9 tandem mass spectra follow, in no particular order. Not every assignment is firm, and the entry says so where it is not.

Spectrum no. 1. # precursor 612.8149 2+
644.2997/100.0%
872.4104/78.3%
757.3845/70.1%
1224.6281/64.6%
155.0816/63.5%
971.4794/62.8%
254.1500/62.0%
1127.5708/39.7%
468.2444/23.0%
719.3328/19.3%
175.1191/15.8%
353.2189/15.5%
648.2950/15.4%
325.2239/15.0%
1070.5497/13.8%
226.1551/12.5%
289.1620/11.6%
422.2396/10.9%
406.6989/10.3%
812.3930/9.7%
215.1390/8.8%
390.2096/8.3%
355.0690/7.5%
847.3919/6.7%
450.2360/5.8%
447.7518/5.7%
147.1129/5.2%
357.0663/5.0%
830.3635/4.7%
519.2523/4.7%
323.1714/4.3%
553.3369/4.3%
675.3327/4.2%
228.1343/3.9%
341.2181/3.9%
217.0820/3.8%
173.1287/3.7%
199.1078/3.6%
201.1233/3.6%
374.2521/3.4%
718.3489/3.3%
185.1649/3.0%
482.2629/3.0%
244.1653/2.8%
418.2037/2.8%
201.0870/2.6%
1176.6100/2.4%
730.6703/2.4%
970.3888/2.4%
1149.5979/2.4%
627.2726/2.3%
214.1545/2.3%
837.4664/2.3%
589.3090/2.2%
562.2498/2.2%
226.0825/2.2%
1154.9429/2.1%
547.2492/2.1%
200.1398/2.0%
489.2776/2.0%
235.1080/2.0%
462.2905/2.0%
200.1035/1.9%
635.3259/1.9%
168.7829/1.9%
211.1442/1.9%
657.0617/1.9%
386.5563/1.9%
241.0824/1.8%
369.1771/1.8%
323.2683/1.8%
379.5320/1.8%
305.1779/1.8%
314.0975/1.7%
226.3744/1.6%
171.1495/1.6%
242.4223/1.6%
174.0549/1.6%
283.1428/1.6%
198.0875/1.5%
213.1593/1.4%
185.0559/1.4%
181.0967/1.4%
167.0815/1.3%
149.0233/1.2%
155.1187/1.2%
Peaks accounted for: 155.0816 b2 | 175.1191 y1 | 211.1442 internal-LP | 226.1551 a3 | 254.1500 b3 | 289.1620 y2 | 325.2239 a4 | 353.2189 b4 | 418.2037 y3 | 450.2360 b5-H2O | 468.2444 b5 | 547.2492 y4 | 627.2726 y5-NH3 | 644.2997 y5 | 757.3845 y6 | 872.4104 y7 | 971.4794 y8 | 1070.5497 y9 | 1127.5708 y10 | 1224.6281 prec
Match: PGVVDLPEENR
How sure: 99%

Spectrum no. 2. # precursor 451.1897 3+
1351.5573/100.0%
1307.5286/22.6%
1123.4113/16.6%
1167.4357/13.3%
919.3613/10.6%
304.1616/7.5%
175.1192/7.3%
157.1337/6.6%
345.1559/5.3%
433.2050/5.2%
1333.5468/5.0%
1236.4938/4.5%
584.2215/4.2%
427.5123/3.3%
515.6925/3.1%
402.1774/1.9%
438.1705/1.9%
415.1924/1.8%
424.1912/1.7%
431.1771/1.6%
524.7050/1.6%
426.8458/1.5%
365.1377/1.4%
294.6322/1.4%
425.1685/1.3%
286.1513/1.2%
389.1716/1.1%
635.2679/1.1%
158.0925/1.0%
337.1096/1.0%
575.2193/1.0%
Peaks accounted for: 157.1337 a2 | 158.0925 y1-NH3 | 175.1192 y1 | 286.1513 y2-H2O | 304.1616 y2 | 337.1096 y5 2+ | 415.1924 y3-H2O | 427.5123 y11 3+ | 433.2050 y3 | 515.6925 y9 2+ | 524.7050 b10 2+ | 575.2193 y10-H2O 2+ | 584.2215 y10 2+ | 919.3613 b9 | 1167.4357 y10 | 1351.5573 prec
Match: ALHGAQTSDEER and a calcium ion in place of two protons (+37.947 Da), position not fixed by the fragments
How sure: 90%

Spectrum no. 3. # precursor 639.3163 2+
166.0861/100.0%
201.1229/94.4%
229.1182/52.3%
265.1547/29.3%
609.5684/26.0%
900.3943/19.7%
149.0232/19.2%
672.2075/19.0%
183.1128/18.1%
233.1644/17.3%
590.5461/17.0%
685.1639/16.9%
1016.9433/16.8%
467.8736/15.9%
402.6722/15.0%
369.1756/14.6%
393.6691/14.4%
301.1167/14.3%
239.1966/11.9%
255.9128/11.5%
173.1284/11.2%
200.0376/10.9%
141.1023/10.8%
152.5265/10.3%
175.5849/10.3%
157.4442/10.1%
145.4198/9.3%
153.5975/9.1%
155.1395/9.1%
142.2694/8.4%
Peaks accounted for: 166.0861 y1 | 201.1229 a2 | 229.1182 b2 | 265.1547 y2 | 301.1167 internal-GEN | 900.3943 b8
Match: DLEGENIEIVF
How sure: 80%

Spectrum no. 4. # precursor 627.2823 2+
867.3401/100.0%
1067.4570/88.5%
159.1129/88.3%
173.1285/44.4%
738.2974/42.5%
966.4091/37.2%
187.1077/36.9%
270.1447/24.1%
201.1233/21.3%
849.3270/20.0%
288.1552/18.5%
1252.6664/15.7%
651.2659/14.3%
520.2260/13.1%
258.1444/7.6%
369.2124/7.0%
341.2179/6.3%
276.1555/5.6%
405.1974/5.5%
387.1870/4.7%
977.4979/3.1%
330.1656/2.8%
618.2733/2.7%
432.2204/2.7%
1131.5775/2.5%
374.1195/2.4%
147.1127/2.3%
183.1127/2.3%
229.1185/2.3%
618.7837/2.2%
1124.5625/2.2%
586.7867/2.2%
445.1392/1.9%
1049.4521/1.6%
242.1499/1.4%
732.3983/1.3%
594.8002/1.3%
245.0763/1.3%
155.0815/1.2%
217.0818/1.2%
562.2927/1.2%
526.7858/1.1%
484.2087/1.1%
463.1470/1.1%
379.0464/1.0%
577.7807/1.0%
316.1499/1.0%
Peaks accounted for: none
Match: unassigned

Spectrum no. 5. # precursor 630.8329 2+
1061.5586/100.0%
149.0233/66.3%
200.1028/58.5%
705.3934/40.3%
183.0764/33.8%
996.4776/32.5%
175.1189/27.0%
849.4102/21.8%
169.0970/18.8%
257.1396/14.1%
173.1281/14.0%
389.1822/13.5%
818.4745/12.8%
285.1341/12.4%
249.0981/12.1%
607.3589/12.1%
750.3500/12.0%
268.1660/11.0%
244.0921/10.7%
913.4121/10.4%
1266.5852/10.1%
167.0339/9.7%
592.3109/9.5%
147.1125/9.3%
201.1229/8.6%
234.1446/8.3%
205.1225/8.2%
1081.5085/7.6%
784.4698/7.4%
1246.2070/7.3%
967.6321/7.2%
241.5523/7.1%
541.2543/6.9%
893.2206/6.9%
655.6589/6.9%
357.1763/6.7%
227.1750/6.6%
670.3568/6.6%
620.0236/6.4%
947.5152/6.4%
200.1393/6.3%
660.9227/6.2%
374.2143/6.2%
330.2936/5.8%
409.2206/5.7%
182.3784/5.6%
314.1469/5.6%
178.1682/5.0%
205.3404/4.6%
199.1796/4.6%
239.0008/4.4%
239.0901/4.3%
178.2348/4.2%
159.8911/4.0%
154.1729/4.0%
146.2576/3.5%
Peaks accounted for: 147.1125 y1 | 183.0764 b2-NH3 | 200.1028 b2 | 314.1469 b3 | 357.1763 internal-NEL | 592.3109 y4 | 705.3934 y5 | 818.4745 y6 | 947.5152 y7 | 1061.5586 y8
Match: AQNELIW(diox)NIK
How sure: 85%

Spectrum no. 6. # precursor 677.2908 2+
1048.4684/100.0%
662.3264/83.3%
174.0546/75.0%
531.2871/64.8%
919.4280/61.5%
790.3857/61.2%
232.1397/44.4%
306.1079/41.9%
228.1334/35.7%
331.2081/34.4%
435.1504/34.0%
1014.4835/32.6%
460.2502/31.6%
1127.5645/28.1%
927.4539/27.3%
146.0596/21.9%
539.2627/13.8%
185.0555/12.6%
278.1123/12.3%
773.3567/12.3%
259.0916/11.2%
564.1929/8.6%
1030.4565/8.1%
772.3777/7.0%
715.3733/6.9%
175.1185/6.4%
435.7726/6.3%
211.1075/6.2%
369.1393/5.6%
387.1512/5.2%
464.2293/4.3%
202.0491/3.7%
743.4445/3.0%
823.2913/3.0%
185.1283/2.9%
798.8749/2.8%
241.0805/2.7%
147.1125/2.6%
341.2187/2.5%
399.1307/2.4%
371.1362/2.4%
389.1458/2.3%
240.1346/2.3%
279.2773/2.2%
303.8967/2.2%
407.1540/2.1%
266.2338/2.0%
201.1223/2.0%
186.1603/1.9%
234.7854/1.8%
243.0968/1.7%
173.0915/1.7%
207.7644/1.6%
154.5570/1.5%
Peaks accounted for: 175.1185 y1 | 232.1397 y2 | 241.0805 internal-EE-H2O | 259.0916 internal-EE | 278.1123 a2 | 306.1079 b2 | 331.2081 y3 | 369.1393 internal-EEQ-H2O | 371.1362 internal-EQM-H2O | 387.1512 internal-EEQ | 389.1458 internal-EQM | 407.1540 a3 | 435.1504 b3 | 460.2502 y4 | 531.2871 y5 | 564.1929 b4 | 662.3264 y6 | 772.3777 y7-H2O | 773.3567 y7-NH3 | 790.3857 y7 | 823.2913 b6 | 919.4280 y8 | 1030.4565 y9-H2O | 1048.4684 y9
Match: SW(diox)EEQMAEVGR
How sure: 90%

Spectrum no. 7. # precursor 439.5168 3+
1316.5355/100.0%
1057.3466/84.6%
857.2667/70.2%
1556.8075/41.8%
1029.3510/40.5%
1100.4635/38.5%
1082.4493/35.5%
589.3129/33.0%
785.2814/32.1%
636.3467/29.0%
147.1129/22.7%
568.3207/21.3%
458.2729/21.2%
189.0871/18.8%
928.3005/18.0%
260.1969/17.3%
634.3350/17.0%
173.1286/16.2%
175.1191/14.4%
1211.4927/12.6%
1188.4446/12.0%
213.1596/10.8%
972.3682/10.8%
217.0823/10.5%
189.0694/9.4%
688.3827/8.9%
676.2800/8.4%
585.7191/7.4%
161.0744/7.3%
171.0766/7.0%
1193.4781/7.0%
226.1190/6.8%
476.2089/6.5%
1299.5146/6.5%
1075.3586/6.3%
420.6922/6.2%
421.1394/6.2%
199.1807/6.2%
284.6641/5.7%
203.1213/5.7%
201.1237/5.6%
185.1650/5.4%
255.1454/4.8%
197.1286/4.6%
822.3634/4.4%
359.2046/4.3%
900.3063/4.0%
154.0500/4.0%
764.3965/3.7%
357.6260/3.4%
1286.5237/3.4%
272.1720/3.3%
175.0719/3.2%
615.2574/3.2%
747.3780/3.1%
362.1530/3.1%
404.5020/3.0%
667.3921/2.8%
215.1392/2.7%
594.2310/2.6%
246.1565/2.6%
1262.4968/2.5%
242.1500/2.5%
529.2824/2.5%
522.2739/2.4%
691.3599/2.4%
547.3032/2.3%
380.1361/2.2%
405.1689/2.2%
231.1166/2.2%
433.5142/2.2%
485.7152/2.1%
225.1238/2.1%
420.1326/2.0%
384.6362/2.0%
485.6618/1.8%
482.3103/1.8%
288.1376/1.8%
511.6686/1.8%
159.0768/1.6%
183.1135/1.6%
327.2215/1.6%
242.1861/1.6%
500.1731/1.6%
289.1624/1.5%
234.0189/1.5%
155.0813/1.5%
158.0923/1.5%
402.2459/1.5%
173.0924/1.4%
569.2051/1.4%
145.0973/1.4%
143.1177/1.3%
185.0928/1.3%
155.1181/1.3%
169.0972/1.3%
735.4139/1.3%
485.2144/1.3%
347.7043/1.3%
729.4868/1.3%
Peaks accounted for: 147.1129 y1 | 189.0871 a2 | 217.0823 b2 | 242.1861 y2-H2O | 260.1969 y2 | 362.1530 y6-H2O 2+ | 420.6922 y7 2+ | 433.5142 prec-H2O 3+ | 476.2089 y8-H2O 2+ | 485.2144 y8 2+ | 615.2574 y10 2+ | 822.3634 y7-H2O | 857.2667 b7 | 900.3063 a8 | 928.3005 b8 | 1029.3510 a9 | 1057.3466 b9 | 1082.4493 y9-H2O | 1100.4635 y9 | 1211.4927 y10-H2O | 1316.5355 prec
Match: SEMEVQDAELK + a calcium ion in place of two protons (+37.947 Da) (site open)
How sure: 90%

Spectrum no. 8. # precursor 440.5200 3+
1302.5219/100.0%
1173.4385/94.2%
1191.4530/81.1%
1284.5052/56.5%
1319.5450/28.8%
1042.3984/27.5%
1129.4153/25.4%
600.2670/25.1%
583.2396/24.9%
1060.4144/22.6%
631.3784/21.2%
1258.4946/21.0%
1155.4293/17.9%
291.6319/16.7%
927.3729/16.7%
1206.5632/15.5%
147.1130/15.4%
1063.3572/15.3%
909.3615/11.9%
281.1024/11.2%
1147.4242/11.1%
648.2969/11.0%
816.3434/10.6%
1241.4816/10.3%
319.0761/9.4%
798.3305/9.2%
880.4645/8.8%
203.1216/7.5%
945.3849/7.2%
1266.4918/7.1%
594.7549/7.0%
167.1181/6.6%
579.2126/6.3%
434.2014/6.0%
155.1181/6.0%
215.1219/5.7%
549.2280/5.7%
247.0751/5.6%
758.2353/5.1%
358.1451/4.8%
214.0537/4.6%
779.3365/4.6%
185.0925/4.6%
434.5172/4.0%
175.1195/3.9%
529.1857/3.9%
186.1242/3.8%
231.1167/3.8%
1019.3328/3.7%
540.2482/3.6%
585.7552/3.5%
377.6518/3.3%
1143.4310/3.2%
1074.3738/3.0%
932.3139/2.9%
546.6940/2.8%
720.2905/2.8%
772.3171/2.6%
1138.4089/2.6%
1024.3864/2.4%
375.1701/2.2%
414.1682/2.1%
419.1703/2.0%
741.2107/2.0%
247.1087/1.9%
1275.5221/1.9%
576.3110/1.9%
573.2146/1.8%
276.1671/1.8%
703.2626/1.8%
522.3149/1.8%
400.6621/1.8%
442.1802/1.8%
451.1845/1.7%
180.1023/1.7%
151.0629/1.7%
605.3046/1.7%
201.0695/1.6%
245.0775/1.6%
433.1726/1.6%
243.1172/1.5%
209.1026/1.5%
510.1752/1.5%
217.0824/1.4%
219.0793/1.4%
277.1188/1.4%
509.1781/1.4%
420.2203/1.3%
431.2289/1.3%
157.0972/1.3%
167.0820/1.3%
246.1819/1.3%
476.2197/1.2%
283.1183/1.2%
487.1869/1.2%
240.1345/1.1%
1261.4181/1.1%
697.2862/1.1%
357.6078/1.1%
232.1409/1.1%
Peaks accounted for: 147.1130 y1 | 243.1172 b2-NH3 | 246.1819 y2 | 375.1701 b3 | 434.5172 prec-H2O 3+ | 487.1869 b4-NH3 | 697.2862 y7-H2O | 741.2107 b6-NH3 | 758.2353 b6 | 798.3305 y8-H2O | 816.3434 y8 | 927.3729 y9-H2O | 945.3849 y9 | 1042.3984 y10-H2O | 1060.4144 y10 | 1074.3738 b10 | 1155.4293 b11-H2O | 1173.4385 b11 | 1191.4530 y11 | 1319.5450 prec
Match: KMDETDASSAVK with a calcium ion in place of two protons (+37.947 Da); the site is not settled
How sure: 90%

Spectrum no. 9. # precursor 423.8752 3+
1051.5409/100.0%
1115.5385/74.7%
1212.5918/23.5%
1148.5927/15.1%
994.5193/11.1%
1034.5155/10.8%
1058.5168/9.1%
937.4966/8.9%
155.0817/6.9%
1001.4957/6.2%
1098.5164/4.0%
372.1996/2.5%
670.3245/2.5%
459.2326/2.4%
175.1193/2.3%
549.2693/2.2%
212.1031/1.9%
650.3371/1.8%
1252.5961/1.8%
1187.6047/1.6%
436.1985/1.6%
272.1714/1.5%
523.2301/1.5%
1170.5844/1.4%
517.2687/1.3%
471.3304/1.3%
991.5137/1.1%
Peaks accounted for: 155.0817 b2 | 175.1193 y1 | 212.1031 b3 | 372.1996 y4-CH4SO | 436.1985 y4 | 459.2326 y5-CH4SO | 523.2301 y5 | 549.2693 y12-H2O 2+ | 650.3371 b8 | 670.3245 y8-CH4SO | 937.4966 y10-CH4SO | 994.5193 y11-CH4SO | 1001.4957 y10 | 1051.5409 y12-CH4SO | 1058.5168 y11 | 1098.5164 y12-NH3 | 1115.5385 y12 | 1148.5927 y13-CH4SO | 1212.5918 y13
Match: GPGGPR(me)GGPSGGM(ox)R
How sure: 85%

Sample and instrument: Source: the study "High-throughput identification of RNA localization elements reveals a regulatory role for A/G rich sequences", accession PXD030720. Sample from Mus musculus. The proteins had been digested by trypsin. What were the spectra measured on? Q Exactive HF. Fragment peaks have been charge-reduced to 1+ wherever their charge could be determined.